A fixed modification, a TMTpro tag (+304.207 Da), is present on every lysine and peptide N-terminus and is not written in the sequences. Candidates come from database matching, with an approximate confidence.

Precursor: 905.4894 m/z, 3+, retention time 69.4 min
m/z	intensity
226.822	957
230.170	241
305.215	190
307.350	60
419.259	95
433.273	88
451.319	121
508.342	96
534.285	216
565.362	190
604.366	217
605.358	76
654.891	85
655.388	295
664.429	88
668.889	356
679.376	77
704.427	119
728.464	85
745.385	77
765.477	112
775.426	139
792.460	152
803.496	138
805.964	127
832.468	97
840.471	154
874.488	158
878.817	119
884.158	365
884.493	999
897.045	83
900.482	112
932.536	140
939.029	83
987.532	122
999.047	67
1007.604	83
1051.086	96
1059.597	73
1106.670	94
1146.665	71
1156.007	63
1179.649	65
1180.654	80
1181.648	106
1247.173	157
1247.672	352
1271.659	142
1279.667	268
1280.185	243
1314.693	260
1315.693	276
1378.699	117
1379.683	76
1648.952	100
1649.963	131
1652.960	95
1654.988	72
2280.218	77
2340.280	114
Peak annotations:
305.215	tag ion
419.259	b1
534.285	b2
604.366	b5++
655.388	y6
668.889	b6++
775.426	b4
840.471	y8
884.158	parent-CH4SO+++
884.493	parent-CH4SO+++ isotope
987.532	y9
1314.693	y12-CH4SO
1315.693	y12-CH4SO isotope
1378.699	y12
Likeliest peptide: NDQLKEPM(ox)FFGQPVNVAR
Confidence in the match: fairly confident
Molecular formula: C109[13C]14H194N28[15N]4O34S
Backbone bonds with an ion: 8 of 17
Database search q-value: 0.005
Further peaks fit a co-eluting peptide: QATVVELTVGGK/2 at m/z 905.55, with y1 451.319, y2 508.342, y3 565.362, b3 605.358, y4 664.429, b4 704.427, y5 765.477, b5 803.496, b6 932.536, y7 1007.604, y8 1106.670, b8 1146.665

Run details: Enzymatic digestion was performed using trypsin. The instrument used was Orbitrap Fusion Lumos.